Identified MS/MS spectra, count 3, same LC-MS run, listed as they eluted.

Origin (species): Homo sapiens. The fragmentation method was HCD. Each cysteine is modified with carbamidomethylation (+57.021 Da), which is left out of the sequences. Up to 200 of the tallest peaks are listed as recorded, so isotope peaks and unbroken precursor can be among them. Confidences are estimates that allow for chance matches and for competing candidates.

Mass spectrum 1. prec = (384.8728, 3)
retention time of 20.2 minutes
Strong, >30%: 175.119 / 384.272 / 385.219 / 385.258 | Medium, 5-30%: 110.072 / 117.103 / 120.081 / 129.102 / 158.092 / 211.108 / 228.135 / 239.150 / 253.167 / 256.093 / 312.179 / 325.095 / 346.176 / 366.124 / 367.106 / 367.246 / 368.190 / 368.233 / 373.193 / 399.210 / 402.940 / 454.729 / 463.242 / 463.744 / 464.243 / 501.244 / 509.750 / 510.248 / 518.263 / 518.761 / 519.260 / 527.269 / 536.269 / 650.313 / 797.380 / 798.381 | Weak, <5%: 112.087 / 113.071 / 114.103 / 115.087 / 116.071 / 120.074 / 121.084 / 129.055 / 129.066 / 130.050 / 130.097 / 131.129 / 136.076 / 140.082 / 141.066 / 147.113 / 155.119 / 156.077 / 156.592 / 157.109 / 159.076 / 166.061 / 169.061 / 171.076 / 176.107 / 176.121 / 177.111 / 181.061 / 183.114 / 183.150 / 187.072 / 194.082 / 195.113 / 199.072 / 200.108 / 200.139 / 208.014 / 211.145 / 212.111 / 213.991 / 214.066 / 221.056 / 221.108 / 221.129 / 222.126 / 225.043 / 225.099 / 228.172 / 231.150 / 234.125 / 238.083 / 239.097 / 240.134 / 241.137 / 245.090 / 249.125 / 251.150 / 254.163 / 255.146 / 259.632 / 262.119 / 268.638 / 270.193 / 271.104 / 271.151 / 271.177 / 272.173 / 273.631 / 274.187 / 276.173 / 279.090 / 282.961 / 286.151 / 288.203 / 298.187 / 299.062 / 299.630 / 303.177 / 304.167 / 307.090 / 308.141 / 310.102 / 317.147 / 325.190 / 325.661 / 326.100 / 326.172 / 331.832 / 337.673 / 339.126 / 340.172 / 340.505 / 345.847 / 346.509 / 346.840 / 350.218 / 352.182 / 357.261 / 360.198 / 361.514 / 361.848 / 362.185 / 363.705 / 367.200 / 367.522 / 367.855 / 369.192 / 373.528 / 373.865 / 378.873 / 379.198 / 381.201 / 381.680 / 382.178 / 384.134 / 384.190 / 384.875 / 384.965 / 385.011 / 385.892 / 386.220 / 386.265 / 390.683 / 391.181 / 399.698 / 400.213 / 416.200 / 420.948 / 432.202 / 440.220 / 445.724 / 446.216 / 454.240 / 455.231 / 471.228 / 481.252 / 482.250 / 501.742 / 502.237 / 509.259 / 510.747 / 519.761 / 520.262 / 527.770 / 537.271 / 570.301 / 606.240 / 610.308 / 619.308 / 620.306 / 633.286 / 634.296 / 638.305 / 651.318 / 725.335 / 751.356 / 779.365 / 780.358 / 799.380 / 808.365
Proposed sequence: VQKFNHSHR - confident, 99%
Fragment annotation: 175.119 (y1), 312.179 (y2), 156.592 (y2++), 399.210 (y3), 200.108 (y3++), 536.269 (y4), 268.638 (y4++), 650.313 (y5), 325.661 (y5++), 797.380 (y6), 463.242 (y7++), 527.269 (y8++), 228.135 (b2), 157.109 (y1-H2O), 158.092 (y1-NH3), 381.201 (y3-H2O), 518.263 (y4-H2O), 259.632 (y4-H2O++), 633.286 (y5-NH3), 317.147 (y5-NH3++), 779.365 (y6-H2O), 780.358 (y6-NH3), 390.683 (y6-NH3++), 454.240 (y7-H2O++), 454.729 (y7-NH3++), 518.761 (y8-NH3++), 211.108 (b2-NH3), 200.139 (a2), 378.873 (parent-H2O+++), 379.198 (parent-NH3+++), 384.875 (parent+++), 225.099 (internal HS), 234.125 (internal FN-CO), 262.119 (internal FN), 276.173 (internal KF), 110.072 (imm. H), 112.087 (imm. R-NH3), 120.081 (imm. F), 121.084 (imm. F M+1), 176.121 (y1 M+1), 212.111 (b2-NH3 M+1), 391.181 (y6-NH3++ M+1), 400.213 (y3 M+1), 455.231 (y7-NH3++ M+1), 463.744 (y7++ M+1), 464.243 (y7++ M+2), 519.260 (y8-NH3++ M+1), 519.761 (y8-NH3++ M+2), 520.262 (y8-NH3++ M+3), 527.770 (y8++ M+1), 537.271 (y4 M+1), 651.318 (y5 M+1), 798.381 (y6 M+1), 799.380 (y6 M+2)

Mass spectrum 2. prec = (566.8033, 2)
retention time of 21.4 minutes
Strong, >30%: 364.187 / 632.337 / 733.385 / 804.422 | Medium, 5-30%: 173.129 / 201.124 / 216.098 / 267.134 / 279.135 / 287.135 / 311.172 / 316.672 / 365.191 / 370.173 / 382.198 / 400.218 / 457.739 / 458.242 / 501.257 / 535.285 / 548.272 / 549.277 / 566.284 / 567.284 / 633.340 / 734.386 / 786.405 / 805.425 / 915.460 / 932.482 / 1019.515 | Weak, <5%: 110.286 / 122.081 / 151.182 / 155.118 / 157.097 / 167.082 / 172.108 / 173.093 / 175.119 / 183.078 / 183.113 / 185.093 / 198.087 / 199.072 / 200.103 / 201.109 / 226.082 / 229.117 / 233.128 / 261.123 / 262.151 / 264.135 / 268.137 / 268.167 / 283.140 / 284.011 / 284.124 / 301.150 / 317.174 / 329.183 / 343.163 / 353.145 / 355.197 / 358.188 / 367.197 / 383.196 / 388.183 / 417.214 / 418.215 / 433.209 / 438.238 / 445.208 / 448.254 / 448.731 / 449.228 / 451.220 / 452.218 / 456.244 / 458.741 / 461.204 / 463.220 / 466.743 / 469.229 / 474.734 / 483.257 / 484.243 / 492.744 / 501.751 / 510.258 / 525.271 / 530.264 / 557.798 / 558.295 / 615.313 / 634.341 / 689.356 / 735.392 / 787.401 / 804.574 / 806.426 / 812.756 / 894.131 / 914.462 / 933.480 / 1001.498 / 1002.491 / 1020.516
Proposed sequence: ISQATPSSVSR - confident, 99%
Fragment annotation: 175.119 (y1), 262.151 (y2), 448.254 (y4), 535.285 (y5), 632.337 (y6), 316.672 (y6++), 733.385 (y7), 367.197 (y7++), 804.422 (y8), 932.482 (y9), 466.743 (y9++), 1019.515 (y10), 510.258 (y10++), 201.124 (b2), 329.183 (b3), 400.218 (b4), 615.313 (y6-NH3), 358.188 (y7-H2O++), 786.405 (y8-H2O), 914.462 (y9-H2O), 915.460 (y9-NH3), 457.739 (y9-H2O++), 1001.498 (y10-H2O), 1002.491 (y10-NH3), 501.257 (y10-H2O++), 501.751 (y10-NH3++), 183.113 (b2-H2O), 311.172 (b3-H2O), 383.196 (b4-NH3), 483.257 (b5-H2O), 484.243 (b5-NH3), 173.129 (a2), 557.798 (parent-H2O++), 157.097 (internal PS-CO), 167.082 (internal PS-H2O), 172.108 (internal QA-CO), 173.093 (internal AT), 185.093 (internal PS), 198.087 (internal SQ-H2O), 200.103 (internal QA), 216.098 (internal SQ), 283.140 (internal QAT-H2O), 287.135 (internal SQA), 301.150 (internal QAT), 388.183 (internal SQAT), 201.109 (internal QA M+1), 317.174 (y6++ M+1), 458.242 (y9-H2O++ M+1), 458.741 (y9-H2O++ M+2), 558.295 (parent-H2O++ M+1), 633.340 (y6 M+1), 634.341 (y6 M+2), 734.386 (y7 M+1), 735.392 (y7 M+2), 805.425 (y8 M+1), 806.426 (y8 M+2), 933.480 (y9 M+1), 1020.516 (y10 M+1)

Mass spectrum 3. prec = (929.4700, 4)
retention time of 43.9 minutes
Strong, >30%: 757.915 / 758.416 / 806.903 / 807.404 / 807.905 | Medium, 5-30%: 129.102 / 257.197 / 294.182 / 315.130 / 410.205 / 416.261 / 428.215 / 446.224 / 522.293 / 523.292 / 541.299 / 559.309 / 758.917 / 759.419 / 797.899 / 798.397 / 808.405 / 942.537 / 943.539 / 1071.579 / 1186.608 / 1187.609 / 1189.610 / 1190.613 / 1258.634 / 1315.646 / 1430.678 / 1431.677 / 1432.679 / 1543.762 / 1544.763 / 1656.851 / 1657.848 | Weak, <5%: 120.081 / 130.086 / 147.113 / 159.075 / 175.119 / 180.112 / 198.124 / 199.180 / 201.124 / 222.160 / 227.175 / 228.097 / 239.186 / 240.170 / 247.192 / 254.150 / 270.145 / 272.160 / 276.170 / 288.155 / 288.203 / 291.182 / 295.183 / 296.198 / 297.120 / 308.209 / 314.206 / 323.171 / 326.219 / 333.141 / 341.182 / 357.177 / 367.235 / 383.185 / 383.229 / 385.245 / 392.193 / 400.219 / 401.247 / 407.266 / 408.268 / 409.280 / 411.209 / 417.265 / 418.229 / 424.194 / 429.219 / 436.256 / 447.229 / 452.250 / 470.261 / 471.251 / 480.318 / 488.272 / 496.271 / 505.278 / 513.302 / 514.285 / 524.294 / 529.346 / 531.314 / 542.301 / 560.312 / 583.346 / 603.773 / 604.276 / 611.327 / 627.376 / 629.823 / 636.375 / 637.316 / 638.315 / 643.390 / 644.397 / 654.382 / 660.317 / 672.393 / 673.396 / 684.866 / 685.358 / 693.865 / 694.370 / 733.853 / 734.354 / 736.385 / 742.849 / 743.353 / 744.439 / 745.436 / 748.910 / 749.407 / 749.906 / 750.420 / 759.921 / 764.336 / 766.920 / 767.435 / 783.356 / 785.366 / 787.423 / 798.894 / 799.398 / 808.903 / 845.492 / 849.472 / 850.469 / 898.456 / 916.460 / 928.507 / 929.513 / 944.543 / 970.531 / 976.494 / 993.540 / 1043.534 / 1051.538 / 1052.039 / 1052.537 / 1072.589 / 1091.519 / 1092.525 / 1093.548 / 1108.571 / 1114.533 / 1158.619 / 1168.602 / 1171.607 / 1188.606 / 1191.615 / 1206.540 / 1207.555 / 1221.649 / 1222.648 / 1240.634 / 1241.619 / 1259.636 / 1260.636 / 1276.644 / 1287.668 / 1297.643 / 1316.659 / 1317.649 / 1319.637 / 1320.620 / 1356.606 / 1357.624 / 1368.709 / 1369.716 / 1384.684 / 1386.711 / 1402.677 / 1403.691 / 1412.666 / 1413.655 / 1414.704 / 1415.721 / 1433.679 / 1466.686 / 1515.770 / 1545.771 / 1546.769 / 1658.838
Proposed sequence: VLSTSSPAQQAENEAKASSSILIDESEPTTNIQIR - fairly confident, 90%
Fragment annotation: 175.119 (y1), 288.203 (y2), 416.261 (y3), 529.346 (y4), 643.390 (y5), 744.439 (y6), 942.537 (y8), 1071.579 (y9), 1158.619 (y10), 1402.677 (y12), 1515.770 (y13), 488.272 (b5), 383.229 (b4-H2O), 470.261 (b5-H2O), 417.265 (y3 M+1), 644.397 (y5 M+1), 745.436 (y6 M+1), 943.539 (y8 M+1), 944.543 (y8 M+2), 1072.589 (y9 M+1), 1403.691 (y12 M+1)